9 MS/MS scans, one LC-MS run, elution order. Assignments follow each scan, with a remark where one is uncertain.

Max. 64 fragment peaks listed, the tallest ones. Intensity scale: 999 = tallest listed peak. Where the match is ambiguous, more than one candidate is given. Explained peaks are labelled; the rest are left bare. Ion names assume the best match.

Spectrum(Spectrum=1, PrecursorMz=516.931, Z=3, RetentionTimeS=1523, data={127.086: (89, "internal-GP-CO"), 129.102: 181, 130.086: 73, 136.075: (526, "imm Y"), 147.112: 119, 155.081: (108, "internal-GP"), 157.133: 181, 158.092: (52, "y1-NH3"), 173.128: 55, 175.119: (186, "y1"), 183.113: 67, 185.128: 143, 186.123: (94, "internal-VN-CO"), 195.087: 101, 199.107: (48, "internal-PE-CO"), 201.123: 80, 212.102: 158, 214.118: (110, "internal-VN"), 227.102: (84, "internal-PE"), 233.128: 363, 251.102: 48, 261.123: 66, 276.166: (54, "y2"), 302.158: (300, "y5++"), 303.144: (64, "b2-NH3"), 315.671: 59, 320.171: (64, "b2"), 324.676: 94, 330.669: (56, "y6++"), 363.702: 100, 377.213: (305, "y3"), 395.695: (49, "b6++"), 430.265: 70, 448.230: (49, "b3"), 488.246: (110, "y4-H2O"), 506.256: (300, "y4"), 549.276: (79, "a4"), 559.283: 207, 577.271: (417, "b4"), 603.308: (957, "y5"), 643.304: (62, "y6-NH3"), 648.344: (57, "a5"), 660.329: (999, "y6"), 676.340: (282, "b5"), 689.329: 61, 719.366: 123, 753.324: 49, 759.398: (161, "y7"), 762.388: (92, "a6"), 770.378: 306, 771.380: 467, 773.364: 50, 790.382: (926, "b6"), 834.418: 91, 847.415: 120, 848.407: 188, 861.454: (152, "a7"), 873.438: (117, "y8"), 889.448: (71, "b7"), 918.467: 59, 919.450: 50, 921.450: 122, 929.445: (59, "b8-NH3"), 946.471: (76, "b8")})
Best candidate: YRQEVNVGPETTR (confidence 0.99)
Calculated mass: 1547.7692 Da

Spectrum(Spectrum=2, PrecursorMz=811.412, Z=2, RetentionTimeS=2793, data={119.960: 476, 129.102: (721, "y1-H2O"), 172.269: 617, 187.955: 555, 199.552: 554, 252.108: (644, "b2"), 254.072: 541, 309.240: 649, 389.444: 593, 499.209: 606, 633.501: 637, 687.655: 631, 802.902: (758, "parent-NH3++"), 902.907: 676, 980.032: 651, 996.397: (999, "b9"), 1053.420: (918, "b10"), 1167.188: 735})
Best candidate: HNEETGDNVGPLIVK (confidence 0.60)

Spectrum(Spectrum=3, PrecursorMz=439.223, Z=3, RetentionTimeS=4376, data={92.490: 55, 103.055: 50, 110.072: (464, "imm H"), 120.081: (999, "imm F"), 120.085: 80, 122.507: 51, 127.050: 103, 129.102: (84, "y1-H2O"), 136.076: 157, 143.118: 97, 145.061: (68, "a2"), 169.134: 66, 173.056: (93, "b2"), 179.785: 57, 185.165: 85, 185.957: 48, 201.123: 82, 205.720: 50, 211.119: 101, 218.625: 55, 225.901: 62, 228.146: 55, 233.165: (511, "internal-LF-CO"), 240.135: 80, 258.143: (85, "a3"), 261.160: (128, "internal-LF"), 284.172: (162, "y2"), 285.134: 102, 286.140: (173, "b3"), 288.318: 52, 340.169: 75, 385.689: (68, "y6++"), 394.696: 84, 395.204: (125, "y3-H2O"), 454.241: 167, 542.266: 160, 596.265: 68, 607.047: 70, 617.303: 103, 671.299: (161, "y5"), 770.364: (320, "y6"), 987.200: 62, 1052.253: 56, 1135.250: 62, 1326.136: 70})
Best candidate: DGLFIVEEEHK (confidence 0.99)
Calculated mass: 1314.6456 Da

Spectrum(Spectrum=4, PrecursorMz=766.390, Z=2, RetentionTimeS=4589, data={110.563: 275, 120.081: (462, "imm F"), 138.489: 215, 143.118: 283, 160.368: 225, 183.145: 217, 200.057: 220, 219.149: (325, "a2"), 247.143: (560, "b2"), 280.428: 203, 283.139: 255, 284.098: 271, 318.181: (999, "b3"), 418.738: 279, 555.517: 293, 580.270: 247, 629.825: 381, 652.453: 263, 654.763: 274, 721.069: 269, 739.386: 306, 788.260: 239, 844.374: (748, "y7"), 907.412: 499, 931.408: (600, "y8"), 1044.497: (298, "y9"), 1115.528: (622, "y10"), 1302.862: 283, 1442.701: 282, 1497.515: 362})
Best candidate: VFAVAISPDQEEAR (confidence 0.90)
Calculated mass: 1530.7678 Da

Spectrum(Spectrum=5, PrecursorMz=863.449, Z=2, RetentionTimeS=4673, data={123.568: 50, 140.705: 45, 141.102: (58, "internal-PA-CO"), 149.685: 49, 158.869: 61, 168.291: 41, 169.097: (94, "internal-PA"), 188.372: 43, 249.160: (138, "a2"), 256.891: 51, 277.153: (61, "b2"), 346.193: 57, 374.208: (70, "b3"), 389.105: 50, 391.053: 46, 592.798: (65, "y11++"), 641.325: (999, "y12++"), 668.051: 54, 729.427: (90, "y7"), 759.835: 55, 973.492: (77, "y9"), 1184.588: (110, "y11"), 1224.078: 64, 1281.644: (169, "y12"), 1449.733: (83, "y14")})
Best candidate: IYPAPPNEDASPVSLR (confidence 0.90)
Calculated mass: 1724.8733 Da

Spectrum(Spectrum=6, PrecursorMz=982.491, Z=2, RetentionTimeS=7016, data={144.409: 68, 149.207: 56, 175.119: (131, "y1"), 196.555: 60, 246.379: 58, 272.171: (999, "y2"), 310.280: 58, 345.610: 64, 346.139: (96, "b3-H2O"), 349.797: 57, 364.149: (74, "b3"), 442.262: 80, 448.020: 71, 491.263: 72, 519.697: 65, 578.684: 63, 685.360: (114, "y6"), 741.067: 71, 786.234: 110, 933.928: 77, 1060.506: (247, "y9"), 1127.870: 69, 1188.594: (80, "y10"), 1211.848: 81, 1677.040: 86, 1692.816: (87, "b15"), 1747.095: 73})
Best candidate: DFTIADLKPYDGLQDPR (confidence 0.90)
Calculated mass: 1962.9687 Da

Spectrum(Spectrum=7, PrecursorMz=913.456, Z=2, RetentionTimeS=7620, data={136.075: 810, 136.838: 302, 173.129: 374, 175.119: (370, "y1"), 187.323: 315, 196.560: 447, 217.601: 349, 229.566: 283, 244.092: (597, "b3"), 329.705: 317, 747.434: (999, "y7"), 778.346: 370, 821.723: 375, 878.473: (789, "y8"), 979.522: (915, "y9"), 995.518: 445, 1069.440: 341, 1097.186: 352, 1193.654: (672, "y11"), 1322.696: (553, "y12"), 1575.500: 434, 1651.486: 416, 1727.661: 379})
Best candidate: GGEM[+15.9949]IETLTMGSTTLIR (confidence 0.90)
Calculated mass: 1824.8961 Da

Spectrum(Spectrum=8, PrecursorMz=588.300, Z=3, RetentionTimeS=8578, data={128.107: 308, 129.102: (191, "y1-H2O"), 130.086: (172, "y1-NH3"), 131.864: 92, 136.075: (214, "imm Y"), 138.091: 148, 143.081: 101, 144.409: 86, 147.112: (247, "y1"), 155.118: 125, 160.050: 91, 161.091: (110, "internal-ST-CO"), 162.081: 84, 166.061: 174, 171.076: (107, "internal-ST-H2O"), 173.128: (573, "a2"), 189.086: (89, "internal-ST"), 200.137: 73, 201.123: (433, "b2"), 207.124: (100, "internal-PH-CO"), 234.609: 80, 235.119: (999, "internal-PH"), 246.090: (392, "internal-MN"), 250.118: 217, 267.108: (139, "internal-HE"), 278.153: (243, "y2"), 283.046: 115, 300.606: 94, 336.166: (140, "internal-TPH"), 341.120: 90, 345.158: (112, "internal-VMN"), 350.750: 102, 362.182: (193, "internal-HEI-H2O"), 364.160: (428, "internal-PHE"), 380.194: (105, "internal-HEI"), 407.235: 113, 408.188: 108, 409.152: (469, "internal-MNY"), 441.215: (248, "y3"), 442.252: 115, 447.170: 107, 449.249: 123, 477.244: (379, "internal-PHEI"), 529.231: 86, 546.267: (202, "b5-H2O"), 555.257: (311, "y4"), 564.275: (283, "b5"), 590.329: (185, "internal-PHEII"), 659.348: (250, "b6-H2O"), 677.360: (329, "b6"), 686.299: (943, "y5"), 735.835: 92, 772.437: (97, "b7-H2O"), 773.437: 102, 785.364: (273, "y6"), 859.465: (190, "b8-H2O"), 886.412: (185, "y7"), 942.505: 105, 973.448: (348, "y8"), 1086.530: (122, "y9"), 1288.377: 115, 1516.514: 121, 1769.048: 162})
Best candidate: VTPHEIISTVMNYMK (confidence 0.99)
Calculated mass: 1761.8794 Da

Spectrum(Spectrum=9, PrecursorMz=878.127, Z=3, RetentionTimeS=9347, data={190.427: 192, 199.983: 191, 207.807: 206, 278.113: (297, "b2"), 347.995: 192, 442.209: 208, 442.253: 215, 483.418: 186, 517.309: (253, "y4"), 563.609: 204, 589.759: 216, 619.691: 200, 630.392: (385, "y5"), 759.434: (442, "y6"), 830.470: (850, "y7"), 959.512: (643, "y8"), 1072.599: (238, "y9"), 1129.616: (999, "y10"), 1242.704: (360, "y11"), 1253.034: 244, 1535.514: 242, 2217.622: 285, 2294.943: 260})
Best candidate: YNMEVEALNNVLLGLEAELTQLR (confidence 0.90)
Calculated mass: 2631.3578 Da

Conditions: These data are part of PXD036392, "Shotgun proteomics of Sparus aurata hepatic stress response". In terms of species, the sample is from Sparus aurata. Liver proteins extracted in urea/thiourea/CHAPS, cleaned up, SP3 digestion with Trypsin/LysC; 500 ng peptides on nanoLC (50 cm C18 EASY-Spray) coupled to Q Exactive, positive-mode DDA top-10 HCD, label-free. The sample: material: liver; trial: overcrowding; time: 54 days. Proteins were subjected to digestion with trypsin. Tandem mass spectra were obtained on Q Exactive.